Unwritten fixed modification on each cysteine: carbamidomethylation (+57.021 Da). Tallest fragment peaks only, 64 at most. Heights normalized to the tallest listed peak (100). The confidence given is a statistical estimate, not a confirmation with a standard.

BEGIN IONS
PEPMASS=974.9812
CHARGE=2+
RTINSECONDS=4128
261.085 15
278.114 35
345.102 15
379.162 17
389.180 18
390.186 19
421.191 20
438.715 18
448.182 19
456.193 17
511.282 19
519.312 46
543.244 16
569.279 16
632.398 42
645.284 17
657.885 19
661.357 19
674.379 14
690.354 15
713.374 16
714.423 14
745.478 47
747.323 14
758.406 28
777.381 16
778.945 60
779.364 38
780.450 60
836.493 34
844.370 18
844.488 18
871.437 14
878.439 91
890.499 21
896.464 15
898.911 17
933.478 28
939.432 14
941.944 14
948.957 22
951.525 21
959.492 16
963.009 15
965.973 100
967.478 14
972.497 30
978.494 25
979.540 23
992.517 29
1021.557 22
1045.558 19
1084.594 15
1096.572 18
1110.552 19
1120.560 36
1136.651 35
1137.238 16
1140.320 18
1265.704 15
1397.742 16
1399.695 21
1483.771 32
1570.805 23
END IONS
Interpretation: YNTSSMEDLYLLASTLK [confident, 99%]
Modified residues: none
Elemental formula: C86H137N19O30S
Error: -1.1 ppm
Explained intensity: 28%
Neutral mass: 1947.948 Da
Stretches of unproven order: Y1-N2, S5-M6, D8-Y10, A13-K17
Assigned peaks:
  519.312 y5
  632.398 y6
  745.478 y7
  1136.651 y10
  1265.704 y11
  1483.771 y13
  1570.805 y14
  278.114 b2
  379.162 b3
  690.354 y12-NH3^2
  261.085 b2-NH3
  448.182 b4-H2O
  965.973 precursor-H2O^2

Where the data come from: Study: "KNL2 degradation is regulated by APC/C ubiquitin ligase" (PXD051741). Sampled organism(s): Arabidopsis thaliana. The sample: extract: IgG bead affinity purification, in-gel tryptic digest. Digestion was done with trypsin. For these measurements the instrument was maXis.